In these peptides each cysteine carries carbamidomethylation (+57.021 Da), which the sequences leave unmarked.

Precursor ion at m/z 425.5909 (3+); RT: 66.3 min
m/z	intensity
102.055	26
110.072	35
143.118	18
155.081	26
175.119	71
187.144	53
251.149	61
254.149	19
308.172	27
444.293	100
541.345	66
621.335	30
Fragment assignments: [(175.119, "y1 +R"), (444.293, "y4 +GVL"), (541.345, "y5 +P"), (251.149, "b2 +LH"), (308.172, "b3 +G"), (621.335, "b6 +IAE"), (155.081, "int PG"), (254.149, "int PGV"), (102.055, "imm E"), (110.072, "imm H")]
Putative peptide: LHGIAELPGVLR
Confidence: secure
PTMs: none; Calculated monoisotopic mass: 1273.7507 Da; Error: +0.2 ppm; Share of listed intensity explained: 86%; Bond coverage: 6 of 11; Order taken from the database: L1-H2, I4-E6, G9-L11

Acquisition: The analysed material came from Microbacterium sp. LEw-1055. Proteins separated by SDS-PAGE, bands sliced and digested with trypsin; peptides analysed by nanoLC-MS/MS on a Q Exactive HF with a 180-min gradient. Proteins were digested with trypsin. MS/MS acquired on Q Exactive HF.